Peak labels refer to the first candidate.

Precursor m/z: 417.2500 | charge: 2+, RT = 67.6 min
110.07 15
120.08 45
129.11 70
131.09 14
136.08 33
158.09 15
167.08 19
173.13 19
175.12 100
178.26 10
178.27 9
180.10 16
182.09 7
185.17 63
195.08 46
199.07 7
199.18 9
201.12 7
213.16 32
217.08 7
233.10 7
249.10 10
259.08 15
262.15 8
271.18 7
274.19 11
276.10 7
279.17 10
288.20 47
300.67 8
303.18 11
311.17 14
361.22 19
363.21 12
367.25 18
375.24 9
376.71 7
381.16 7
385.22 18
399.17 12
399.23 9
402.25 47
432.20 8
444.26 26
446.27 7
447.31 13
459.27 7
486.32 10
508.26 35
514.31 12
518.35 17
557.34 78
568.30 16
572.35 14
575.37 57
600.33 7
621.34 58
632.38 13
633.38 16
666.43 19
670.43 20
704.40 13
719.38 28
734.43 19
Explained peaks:
ion	m/z
y1	175.12
y2	262.15
y3	361.22
y4	508.26
y5	621.34
y5++	311.17
y6	734.43
b2	213.16
b5	572.35
y1-NH3	158.09
y4-CH4SO	444.26
y5-CH4SO	557.34
y5-CH4SO++	279.17
y6-CH4SO	670.43
a2	185.17
Proposed peptide: VLLM(ox)VSR, possible, 60%; alternatively VILM(ox)VSR, unlikely, 35%
The sequence fits with Ile and with Leu.

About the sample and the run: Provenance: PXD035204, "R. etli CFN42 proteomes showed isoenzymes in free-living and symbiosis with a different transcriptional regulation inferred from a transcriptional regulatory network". Sampled organism(s): Rhizobium etli CFN 42. Sample details: strain: CFN42; material: free-living cells; setting: free-living culture; time: 6 h growth; medium: minimal medium with ammonium chloride and succinate. Digestion protease: trypsin. MS2 spectra: HCD, acquired on LTQ.